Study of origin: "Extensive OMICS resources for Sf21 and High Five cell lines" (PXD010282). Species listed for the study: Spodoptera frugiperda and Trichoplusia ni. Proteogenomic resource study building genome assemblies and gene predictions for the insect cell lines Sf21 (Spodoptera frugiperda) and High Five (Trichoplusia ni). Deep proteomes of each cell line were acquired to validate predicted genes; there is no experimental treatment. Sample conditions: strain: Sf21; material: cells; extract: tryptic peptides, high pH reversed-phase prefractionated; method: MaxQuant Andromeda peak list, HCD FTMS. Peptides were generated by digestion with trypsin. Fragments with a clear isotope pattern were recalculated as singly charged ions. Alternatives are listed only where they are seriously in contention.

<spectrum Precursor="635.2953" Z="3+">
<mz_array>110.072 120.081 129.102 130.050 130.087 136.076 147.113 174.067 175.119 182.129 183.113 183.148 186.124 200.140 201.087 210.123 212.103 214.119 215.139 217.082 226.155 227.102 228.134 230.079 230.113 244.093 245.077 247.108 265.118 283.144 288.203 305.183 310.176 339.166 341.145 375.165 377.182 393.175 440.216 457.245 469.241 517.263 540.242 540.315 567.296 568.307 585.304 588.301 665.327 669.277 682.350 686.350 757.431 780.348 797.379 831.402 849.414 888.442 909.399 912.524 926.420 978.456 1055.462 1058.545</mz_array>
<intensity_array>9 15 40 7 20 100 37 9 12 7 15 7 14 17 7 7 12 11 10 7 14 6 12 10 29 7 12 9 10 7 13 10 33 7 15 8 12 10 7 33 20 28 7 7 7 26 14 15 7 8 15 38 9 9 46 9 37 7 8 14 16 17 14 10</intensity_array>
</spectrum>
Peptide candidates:
- KPNEVNDEEYTQFYK | 99%
Mods: none; Elemental formula: C85H122N20O30; Theoretical neutral mass: 1902.8636 Da; Mass error: +0.3 ppm; Matched intensity: 75%; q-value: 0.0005; Order not shown by the fragments: K1-P2, N3-E4
Interpreted peaks:
imm. F 120.081
y1-H2O+ 129.102
y1-NH3+ 130.087
imm. Y 136.076
y1+ 147.113
internal VN-CO 186.124
internal PN 212.103
internal VN 214.119
internal DE-CO 217.082
b2+ 226.155
internal ND 230.079
internal TQ 230.113
internal NE 244.093
internal DE 245.077
internal YT-H2O 247.108
internal YT 265.118
y2+ 310.176
internal PNE 341.145
internal YTQ-H2O 375.165
internal TQF 377.182
internal YTQ 393.175
y3-NH3+ 440.216
y3+ 457.245
b4+ 469.241
internal YTQF 540.242
a5+ 540.315
y4-H2O+ 567.296
b5+ 568.307
y4+ 585.304
b6-NH3+ 665.327
b6+ 682.350
y5+ 686.350
b7-NH3+ 780.348
b7+ 797.379
y6-H2O+ 831.402
y6+ 849.414
b8-NH3+ 909.399
b8+ 926.420
y7+ 978.456
b9+ 1055.462